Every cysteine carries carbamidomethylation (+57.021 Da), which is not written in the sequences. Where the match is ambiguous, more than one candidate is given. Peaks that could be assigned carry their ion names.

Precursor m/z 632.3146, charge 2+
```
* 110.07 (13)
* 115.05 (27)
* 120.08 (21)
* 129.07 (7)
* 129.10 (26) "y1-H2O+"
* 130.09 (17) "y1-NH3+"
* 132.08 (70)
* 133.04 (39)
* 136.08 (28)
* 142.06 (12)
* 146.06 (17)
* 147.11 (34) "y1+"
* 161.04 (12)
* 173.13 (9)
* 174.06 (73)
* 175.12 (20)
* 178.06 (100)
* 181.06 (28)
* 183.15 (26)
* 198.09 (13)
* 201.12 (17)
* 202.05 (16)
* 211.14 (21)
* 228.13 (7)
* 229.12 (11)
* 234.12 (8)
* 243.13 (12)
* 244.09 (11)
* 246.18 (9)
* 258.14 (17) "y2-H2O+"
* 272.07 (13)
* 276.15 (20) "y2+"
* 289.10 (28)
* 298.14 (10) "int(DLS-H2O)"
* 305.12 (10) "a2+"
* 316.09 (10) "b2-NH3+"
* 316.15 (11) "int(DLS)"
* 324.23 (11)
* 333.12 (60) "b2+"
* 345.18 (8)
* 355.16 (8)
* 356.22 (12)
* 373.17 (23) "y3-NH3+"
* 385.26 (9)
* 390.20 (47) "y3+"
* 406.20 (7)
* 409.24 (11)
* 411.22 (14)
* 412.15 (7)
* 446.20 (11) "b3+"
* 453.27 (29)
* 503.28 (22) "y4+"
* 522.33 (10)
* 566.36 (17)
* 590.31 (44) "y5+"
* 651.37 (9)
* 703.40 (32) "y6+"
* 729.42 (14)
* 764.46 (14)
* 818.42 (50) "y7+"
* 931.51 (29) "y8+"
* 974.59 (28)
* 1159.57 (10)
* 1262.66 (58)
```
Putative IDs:
* NW[+31.9898]LDLSLNEK [highly likely]
Chemical formula: C55H86N14O20
Mass error: +0.3 ppm
Intensity explained: 33%
Bond coverage: 8 of 9
Order taken from the database: N1-W2

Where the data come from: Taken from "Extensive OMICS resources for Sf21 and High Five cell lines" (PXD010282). The study covers Spodoptera frugiperda and Trichoplusia ni. Conditions of this sample: strain: Sf21; material: cells; extract: tryptic peptides, high pH reversed-phase prefractionated; method: MaxQuant Andromeda peak list, HCD FTMS. Cleavage enzyme: trypsin. Where isotope peaks gave a fragment's charge, it was converted to its singly charged m/z.